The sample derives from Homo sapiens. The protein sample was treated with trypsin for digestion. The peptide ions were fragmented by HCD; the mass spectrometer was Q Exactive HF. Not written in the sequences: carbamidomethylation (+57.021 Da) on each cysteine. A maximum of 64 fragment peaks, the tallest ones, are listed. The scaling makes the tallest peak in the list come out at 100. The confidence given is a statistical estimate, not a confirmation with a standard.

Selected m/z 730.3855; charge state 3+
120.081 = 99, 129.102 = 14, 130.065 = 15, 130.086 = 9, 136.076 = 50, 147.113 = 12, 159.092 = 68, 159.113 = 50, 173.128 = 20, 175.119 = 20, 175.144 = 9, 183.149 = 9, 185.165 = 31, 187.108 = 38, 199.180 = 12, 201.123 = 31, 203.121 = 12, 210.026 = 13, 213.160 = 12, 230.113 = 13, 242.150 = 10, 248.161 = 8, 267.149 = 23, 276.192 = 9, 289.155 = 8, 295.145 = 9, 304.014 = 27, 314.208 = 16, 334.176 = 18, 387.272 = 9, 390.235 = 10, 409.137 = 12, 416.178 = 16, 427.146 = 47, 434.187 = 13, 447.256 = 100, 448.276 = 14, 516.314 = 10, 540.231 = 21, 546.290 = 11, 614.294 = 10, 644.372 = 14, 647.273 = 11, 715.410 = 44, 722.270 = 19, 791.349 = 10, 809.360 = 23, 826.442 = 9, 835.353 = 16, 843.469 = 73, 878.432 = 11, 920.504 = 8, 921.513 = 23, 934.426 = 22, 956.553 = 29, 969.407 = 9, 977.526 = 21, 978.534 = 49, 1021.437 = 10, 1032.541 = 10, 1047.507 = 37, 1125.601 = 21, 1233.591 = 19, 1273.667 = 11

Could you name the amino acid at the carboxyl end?
Arginine (R).

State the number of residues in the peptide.
Its length is 19 residues.

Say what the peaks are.
imm(W) = 159.092; y1 = 175.119; a2 = 185.165; b2 = 213.160; y3 = 387.272; y4 = 516.314; y5 = 644.372; y6 = 715.410; y7-NH3 = 826.442; y7 = 843.469; b9 = 934.426; y8 = 956.553; b10 = 1047.507; y9-NH3 = 1125.601; b11 = 1233.591

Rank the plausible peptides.
  VIPHDGAEDLWIQAQELVR | secure
Likely interfering peptide: SVFFGPDFITVTK, 2+, precursor 729.39. Ions: y1 = 147.113; b2 = 187.108; y2 = 248.161; b3 = 334.176; y4 = 448.276; y8 = 920.504; y9 = 977.526